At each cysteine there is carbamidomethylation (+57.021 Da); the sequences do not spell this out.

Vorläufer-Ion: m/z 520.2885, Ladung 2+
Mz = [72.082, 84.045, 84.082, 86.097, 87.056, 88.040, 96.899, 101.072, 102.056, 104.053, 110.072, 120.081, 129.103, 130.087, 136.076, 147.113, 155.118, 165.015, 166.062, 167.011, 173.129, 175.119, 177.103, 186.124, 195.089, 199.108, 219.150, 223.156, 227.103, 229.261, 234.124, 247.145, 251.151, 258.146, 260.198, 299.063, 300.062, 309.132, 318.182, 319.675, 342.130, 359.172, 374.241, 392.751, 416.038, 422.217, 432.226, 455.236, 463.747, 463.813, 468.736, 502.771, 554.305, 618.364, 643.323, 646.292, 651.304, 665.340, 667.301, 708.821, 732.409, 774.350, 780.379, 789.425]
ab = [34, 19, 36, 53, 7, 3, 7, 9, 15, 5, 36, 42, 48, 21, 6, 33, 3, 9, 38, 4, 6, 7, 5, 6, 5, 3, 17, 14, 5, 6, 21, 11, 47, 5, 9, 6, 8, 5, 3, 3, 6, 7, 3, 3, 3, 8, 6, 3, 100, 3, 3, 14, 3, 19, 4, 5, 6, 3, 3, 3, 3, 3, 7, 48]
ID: IHGNPFNLK
Certainty: very high, 99%
PTMs: none | Chemical formula: C48H74N14O12 | Intensity explained: 63% | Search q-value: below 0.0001 | Source protein: Glycine N-acyltransferase (Glyat, Q91XE0)
Identified fragments: y8^2 = 463.75, imm L/I = 86.10, y7 = 789.43, y1-H2O = 129.10, b2 = 251.15, imm F = 120.08, imm K-NH3 = 84.08, imm H = 110.07, y1 = 147.11, y1-NH3 = 130.09, y5 = 618.36, a2 = 223.16, y2 = 260.20, b4 = 422.22, imm N = 87.06, b7 = 780.38, internal-NPF = 359.17, internal-HGN = 309.13, internal-HG = 195.09, y3 = 374.24, y6 = 732.41, y8-NH3^2 = 455.24

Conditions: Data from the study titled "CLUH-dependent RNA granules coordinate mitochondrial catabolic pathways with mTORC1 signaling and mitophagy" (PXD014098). Organism of origin: Mus musculus. Sample conditions: material: primary hepatocytes; genotype: liver-specific Cluh knockout. Protease: trypsin. Fragmentation: HCD; instrument: Q Exactive.